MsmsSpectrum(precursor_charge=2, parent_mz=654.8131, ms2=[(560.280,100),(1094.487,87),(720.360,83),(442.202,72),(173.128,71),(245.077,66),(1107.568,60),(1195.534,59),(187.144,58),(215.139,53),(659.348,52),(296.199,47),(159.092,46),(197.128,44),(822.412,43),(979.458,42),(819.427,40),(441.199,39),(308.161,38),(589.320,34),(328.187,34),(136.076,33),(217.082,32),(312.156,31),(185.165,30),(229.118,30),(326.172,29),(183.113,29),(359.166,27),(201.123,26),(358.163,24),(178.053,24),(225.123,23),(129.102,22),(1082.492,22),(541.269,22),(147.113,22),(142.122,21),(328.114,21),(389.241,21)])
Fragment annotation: 129.102 -> y1-H2O | 147.113 -> y1 | 187.144 -> a2 | 197.128 -> b2-H2O | 215.139 -> b2 | 312.156 -> b3-H2O | 389.241 -> y3 | 589.320 -> y5 | 720.360 -> y6 | 819.427 -> y7 | 979.458 -> y8 | 1094.487 -> y9 | 1195.534 -> y10
Interpretation: ITDC[Carbamidomethyl]VMAEIEK
How sure: 99%
Chemical formula: C54H93N13O20S2; Calculated monoisotopic mass: 1307.6101 Da; Precursor mass error: +1.2 ppm; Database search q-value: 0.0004; Source protein: rRNA-processing protein FCF1 homolog (Fcf1, Q9CTH6); Protein's organism: Mus musculus; Observed mass: 1307.612 Da; Cleavage: one end was not made by the enzyme; Stretches of unproven order: A7-E8, I9-E10

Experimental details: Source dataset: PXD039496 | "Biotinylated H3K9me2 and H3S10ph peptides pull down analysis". The sample was obtained from Mus musculus. Proteins were digested with trypsin. Source instrument: Orbitrap Fusion Lumos. Multiply charged fragments may be listed at their singly charged m/z, since the data were charge-deconvoluted.